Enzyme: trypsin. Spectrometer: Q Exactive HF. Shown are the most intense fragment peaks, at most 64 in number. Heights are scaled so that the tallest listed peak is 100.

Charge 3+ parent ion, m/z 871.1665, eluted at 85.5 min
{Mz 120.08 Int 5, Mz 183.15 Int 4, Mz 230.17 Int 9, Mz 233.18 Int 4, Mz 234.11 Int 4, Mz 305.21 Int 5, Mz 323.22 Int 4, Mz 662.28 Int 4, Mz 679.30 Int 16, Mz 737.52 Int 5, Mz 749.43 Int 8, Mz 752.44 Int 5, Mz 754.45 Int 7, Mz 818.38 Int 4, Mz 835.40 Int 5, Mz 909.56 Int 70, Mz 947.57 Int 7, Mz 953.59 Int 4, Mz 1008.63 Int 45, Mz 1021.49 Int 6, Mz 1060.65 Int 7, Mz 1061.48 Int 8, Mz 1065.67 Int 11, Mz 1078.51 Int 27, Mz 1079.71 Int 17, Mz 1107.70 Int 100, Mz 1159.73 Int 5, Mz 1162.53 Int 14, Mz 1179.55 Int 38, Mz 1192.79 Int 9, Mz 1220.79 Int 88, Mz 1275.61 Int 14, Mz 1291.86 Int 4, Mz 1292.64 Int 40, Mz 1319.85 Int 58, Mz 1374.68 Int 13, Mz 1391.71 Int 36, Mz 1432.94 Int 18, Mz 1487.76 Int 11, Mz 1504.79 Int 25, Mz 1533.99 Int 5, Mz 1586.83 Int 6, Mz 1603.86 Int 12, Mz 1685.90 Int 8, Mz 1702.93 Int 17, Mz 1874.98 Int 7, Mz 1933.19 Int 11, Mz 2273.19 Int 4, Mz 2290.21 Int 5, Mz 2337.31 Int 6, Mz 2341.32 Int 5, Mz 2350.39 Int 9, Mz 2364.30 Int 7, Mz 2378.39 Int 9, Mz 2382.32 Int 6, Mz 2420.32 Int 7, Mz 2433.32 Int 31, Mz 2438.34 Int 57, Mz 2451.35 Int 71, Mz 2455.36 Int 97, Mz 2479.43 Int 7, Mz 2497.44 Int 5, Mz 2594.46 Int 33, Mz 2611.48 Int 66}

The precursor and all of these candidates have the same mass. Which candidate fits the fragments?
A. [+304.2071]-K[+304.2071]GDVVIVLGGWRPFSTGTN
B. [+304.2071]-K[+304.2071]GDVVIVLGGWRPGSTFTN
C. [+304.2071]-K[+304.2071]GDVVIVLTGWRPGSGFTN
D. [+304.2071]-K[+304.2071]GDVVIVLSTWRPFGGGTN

C
Count of matched b and y ions: 17 for A, 17 for B, 23 for C and 17 for D.

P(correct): 0.99
Assigned peaks: 120.08 immonium F; 234.11 y2; 305.21 whole tag; 662.28 y7-NH3; 679.30 y7; 737.52 b1; 818.38 y8-NH3; 835.40 y8; 909.56 b3; 1008.63 b4; 1021.49 y9; 1061.48 y10-NH3; 1078.51 y10; 1079.71 a5; 1107.70 b5; 1162.53 y11-NH3; 1179.55 y11; 1192.79 a6; 1220.79 b6; 1275.61 y12-NH3; 1291.86 a7; 1292.64 y12; 1319.85 b7; 1374.68 y13-NH3; 1391.71 y13; 1432.94 b8; 1487.76 y14-NH3; 1504.79 y14; 1533.99 b9; 1586.83 y15-NH3; 1603.86 y15; 1685.90 y16-NH3; 1702.93 y16; 1874.98 y18; 1933.19 b12; 2350.39 a17; 2378.39 b17; 2479.43 b18; 2611.48 precursor